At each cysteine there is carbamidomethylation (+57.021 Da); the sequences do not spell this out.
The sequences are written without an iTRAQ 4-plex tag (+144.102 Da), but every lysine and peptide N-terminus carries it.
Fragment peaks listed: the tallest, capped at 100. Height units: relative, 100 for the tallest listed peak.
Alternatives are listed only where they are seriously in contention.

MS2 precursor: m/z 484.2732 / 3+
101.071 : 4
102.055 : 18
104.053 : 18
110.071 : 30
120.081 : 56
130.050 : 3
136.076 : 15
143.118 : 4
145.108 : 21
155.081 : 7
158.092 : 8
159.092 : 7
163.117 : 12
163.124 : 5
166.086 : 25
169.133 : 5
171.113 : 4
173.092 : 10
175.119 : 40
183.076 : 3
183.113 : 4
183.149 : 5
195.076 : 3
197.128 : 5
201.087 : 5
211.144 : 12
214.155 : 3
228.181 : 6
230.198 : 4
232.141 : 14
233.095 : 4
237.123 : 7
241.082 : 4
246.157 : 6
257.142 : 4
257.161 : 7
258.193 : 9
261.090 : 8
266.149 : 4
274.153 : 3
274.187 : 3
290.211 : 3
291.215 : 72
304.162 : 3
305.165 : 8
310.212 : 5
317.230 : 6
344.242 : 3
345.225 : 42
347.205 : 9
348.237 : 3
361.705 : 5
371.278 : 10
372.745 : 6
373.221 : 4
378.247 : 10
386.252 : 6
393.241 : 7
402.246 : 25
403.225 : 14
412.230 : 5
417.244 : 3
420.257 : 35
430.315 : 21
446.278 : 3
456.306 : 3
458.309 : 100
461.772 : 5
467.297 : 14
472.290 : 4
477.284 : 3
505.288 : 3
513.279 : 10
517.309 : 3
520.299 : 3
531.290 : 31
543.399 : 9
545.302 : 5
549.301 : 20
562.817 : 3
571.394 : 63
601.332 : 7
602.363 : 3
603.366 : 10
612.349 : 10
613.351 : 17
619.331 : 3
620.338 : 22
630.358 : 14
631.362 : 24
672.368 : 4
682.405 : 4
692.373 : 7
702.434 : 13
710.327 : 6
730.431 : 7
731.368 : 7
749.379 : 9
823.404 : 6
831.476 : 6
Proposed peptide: SILLMEAEEK (prob. 0.99)
Formula: C58[13C]6H111N13[15N]2O20S | Theoretical neutral mass: 1449.7993 Da | Explained intensity: 50% | Bonds covered: 9 of 9 | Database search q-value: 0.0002 | Protein match: Cilia- and flagella-associated protein 54 (Cfap54, Q8C6S9) | Observed mass: 1449.798 Da | Order not shown by the fragments: none
Ions assigned: 291.22 -> y1, 420.26 -> y2, 549.30 -> y3, 620.34 -> y4, 749.38 -> y5, 232.14 -> b1, 345.23 -> b2, 458.31 -> b3, 571.39 -> b4, 702.43 -> b5, 831.48 -> b6, 274.19 -> y1-17, 402.25 -> y2-18, 531.29 -> y3-18, 266.15 -> y3-18(2+), 731.37 -> y5-18, 601.33 -> y9-18(2+), 317.23 -> a2, 430.32 -> a3, 543.40 -> a4, 173.09 -> internal-EA-28, 183.08 -> internal-EA-18, 201.09 -> internal-EA, 233.10 -> internal-ME-28, 261.09 -> internal-ME, 102.06 -> imm. E, 104.05 -> imm. M, 145.11 -> cleaved tag

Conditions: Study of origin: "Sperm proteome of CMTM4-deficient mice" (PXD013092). The sample is from Mus musculus. Sample conditions: material: sperm; itraq mix: Cmtm4 knockout and wild type. Digestion enzyme: trypsin. Acquired on Q Exactive.